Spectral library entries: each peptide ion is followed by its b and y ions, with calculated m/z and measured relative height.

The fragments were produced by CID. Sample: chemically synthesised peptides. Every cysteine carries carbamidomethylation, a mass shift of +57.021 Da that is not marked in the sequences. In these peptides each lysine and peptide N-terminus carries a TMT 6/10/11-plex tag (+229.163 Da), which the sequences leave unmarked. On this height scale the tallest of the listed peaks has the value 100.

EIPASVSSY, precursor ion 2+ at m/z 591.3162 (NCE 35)
182.081 9 y1
269.113 15 y2
356.145 41 y3
359.213 2 b1
455.214 8 y4
472.297 26 b2
542.246 9 y5
569.350 21 b3
640.387 13 b4
710.336 26 y7
727.419 11 b5
823.420 2 y8
826.487 100 b6
913.519 28 b7
1000.551 11 b8

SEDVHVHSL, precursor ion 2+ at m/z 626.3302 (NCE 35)
296.664 2 y5 2+
356.193 35 y3
399.203 20 b5 2+
446.245 4 b2
448.737 15 b6 2+
455.261 8 y4
517.267 74 b7 2+
560.783 48 b8 2+
561.272 91 b3
592.320 6 y5
660.340 13 b4
691.389 32 y6
797.399 43 b5
806.416 1 y7
896.468 100 b6

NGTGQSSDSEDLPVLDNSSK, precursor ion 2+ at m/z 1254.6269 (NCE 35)
376.276 2 y1
463.308 5 y2
502.282 3 b3
550.340 7 y3
559.304 2 b4
664.383 45 y4
687.362 9 b5
774.394 4 b6
779.410 14 y5
861.426 5 b7
892.494 23 y6
975.479 4 y16 2+
976.453 70 b8
991.562 4 y7
1063.485 5 b9
1083.024 1 y19 2+
1088.615 68 y8
1192.528 15 b10
1201.699 93 y9
1307.555 100 b11
1316.726 12 y10
1420.639 40 b12
1445.769 2 y11
1517.692 2 b13
1532.801 44 y12
1616.760 12 b14
1647.828 3 y13
1729.844 8 b15
1734.859 3 y14
1821.891 5 y15
1844.871 26 b16
1958.914 2 b17

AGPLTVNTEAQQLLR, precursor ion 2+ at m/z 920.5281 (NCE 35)
288.203 2 y2
301.207 29 b1
358.229 34 b2
401.287 6 y3
455.282 6 b3
529.346 8 y4
568.366 48 b4
586.325 1 y10 2+
636.849 1 y11 2+
657.404 11 y5
669.413 69 b5
693.391 2 y12 2+
728.441 100 y6
741.917 4 y13 2+
768.482 62 b6
770.428 3 y14 2+
857.484 22 y7
882.525 38 b7
958.532 33 y8
983.572 17 b8
1072.575 96 y9
1112.615 74 b9
1171.643 69 y10
1183.652 30 b10
1272.691 61 y11
1311.711 22 b11
1385.775 8 y12
1439.769 15 b12
1482.828 51 y13
1539.849 78 y14
1552.853 12 b13
1665.937 25 b14

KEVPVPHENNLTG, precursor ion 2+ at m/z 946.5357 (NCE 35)
554.860 2 b6 2+
587.428 7 b1
623.390 11 b7 2+
687.911 26 b8 2+
716.471 19 b2
744.932 19 b9 2+
784.358 4 y7
801.954 45 b10 2+
815.539 40 b3
858.496 35 b11 2+
881.411 57 y8
909.020 21 b12 2+
912.592 6 b4
1011.660 100 b5
1077.532 16 y10
1108.713 1 b6
1176.601 6 y11
1245.772 6 b7
1305.643 2 y12
1374.815 3 b8

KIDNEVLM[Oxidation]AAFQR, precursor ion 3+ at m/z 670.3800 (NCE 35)
408.273 100 b3 2+
529.816 40 b5 2+
579.350 40 b6 2+
592.320 10 y5
635.892 20 b7 2+
744.928 20 b9 2+
780.447 20 b10 2+
918.010 10 b12 2+
1194.594 10 y10